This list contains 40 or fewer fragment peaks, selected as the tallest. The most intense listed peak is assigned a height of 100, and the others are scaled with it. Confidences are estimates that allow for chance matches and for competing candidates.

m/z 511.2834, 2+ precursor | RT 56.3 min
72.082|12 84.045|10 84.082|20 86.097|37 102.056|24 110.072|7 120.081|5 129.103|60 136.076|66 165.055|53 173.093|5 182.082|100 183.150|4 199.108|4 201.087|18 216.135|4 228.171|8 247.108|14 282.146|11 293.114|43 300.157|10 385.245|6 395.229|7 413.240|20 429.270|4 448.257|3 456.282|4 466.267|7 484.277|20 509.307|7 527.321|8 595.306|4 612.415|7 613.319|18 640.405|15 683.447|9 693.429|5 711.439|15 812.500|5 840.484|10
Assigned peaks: 182.08 is y_1 | 228.17 is b_2 | 527.32 is b_5 | 640.41 is b_6 | 711.44 is b_7 | 840.48 is b_8 | 293.11 is y_2-H2O | 509.31 is b_5-H2O | 693.43 is b_7-H2O | 683.45 is a_7 | 173.09 is int(AE-CO) | 199.11 is int(PT) | 201.09 is int(AE) | 282.15 is int(PTT-H2O) | 300.16 is int(PTT) | 413.24 is int(PTTL) | 484.28 is int(PTTLA) | 613.32 is int(PTTLAE) | 72.08 is imm. V | 84.05 is imm. E-H2O | 84.08 is imm. K-NH3 | 86.10 is imm. L/I | 102.06 is imm. E | 136.08 is imm. Y
Possible sequences: {"KVPTTLAEY": "99%"}
Calculated mass: 1020.5492 Da; Error: +3.0 ppm; Bonds covered: 5 of 8; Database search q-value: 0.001; Order taken from the database: K1-V2, P3-T5

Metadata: The material is from Homo sapiens. The study maps the MHC class I immunopeptidome of human melanoma to identify tumor antigens for immunotherapy. HLA class I-bound peptides were immunopurified and sequenced by LC-MS/MS, and the peptides were identified against sample-specific databases built from RNA-sequencing. The deposited runs come from several melanoma samples (cell lines or tumor tissues), each injected once or twice, with no treatment groups. Experimental condition: extract: MHC class I immunoprecipitated peptides. Measurement was carried out with no protease digestion. Instrument used: orbitrap.